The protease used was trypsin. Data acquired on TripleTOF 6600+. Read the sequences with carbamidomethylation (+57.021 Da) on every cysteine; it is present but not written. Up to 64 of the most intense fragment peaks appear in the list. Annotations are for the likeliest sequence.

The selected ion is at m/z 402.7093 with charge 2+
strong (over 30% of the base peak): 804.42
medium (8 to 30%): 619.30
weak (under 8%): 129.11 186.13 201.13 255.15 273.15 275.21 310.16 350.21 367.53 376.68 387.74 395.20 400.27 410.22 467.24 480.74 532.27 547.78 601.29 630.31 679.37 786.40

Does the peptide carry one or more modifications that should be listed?
The answer is no.

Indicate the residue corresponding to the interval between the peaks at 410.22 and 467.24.
The peaks are 57.02 apart, matching glycine (G) with residue mass 57.02.

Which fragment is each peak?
[(395.20, "y_3 +GYR"), (532.27, "y_4 +H"), (619.30, "y_5 +S"), (310.16, "y_5++"), (186.13, "b_2 +GK"), (273.15, "b_3 +S"), (410.22, "b_4 +H"), (467.24, "b_5 +G"), (630.31, "b_6 +Y"), (601.29, "y_5-H2O"), (255.15, "b_3-H2O"), (804.42, "precursor")]

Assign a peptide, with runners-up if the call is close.
GKSHGYR, 99%

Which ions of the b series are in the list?
b2, b3, b4, b5 and b6.

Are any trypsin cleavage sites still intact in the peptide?
n = 1; after K2.

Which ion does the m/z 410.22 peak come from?
m/z 410.22 represents b_4, namely the first 4 residues (GKSH), charge 1+.